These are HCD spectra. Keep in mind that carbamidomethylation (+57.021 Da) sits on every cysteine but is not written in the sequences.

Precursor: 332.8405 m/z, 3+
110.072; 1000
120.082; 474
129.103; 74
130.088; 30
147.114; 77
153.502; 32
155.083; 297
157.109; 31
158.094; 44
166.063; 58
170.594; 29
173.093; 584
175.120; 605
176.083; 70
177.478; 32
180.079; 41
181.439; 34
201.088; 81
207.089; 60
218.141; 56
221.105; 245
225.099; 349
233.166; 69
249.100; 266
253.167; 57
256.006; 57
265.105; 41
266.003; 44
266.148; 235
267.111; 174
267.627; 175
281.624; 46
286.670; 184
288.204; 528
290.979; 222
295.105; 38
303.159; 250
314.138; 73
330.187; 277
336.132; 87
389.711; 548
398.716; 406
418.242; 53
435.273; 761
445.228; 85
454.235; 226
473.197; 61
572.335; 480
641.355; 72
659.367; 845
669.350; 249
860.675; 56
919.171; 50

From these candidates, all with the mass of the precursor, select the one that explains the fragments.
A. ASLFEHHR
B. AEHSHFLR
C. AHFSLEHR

B

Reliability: confident, 99%
What each peak is: y1+ 175.120, y2+ 288.204, y3+ 435.273, y3++ 218.141, y4+ 572.335, y4++ 286.670, y5+ 659.367, y5++ 330.187, y6++ 398.716, y6+++ 266.148, b2+ 201.088, b5++ 281.624, y1-H2O+ 157.109, y1-NH3+ 158.094, y5-H2O+ 641.355, y6-H2O++ 389.711, y7-H2O++ 454.235, a2+ 173.093, internal-HS-H2O 207.089, internal-HS 225.099, internal-EH-H2O 249.100, internal-EH 267.111, imm(H) 110.072, imm(F) 120.082